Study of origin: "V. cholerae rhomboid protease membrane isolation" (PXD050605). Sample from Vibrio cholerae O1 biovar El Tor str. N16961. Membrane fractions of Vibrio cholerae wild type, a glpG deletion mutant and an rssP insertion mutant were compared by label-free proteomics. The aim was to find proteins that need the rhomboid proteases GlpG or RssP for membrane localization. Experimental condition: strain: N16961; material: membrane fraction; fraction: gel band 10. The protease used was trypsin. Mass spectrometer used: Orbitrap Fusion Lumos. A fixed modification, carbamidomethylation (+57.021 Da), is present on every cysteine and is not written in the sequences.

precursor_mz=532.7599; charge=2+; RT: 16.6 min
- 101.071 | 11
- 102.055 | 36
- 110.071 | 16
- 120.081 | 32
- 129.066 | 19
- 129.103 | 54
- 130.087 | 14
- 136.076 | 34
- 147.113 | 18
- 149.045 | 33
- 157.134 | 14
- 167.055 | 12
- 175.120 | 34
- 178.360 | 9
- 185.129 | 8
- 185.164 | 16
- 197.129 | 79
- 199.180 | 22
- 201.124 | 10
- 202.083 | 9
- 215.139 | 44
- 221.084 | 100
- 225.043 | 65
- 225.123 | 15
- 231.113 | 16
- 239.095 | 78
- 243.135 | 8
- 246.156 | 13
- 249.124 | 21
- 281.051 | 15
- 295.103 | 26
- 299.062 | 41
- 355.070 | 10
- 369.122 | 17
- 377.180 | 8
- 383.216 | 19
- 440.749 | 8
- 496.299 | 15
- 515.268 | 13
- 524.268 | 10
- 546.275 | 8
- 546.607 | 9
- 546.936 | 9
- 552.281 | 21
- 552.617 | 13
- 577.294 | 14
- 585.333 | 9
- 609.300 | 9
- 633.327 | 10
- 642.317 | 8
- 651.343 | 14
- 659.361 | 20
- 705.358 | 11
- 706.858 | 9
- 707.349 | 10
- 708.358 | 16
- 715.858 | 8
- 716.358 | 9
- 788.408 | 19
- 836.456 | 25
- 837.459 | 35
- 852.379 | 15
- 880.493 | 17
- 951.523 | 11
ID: EFEYLHAR
Conf.: 99%
Alternative assignments: none in contention
Calculated monoisotopic mass: 1063.5087 Da; Mass error: -3.2 ppm; Matched intensity: 19%; Backbone bonds with an ion: 6 of 7; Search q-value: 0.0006; From protein: Pyruvate dehydrogenase E1 component (VC_2414, Q9KPF4); Taxon: Vibrio cholerae; Measured neutral mass: 1063.505 Da; Stretches of unproven order: E1-F2
Assigned peaks: 102.055 -> a1, 110.071 -> Imm-H, 120.081 -> Imm-F, 136.076 -> Imm-Y, 175.120 -> y1, 246.156 -> y2, 249.124 -> a2, 383.216 -> y3, 496.299 -> y4, 659.361 -> y5, 788.408 -> y6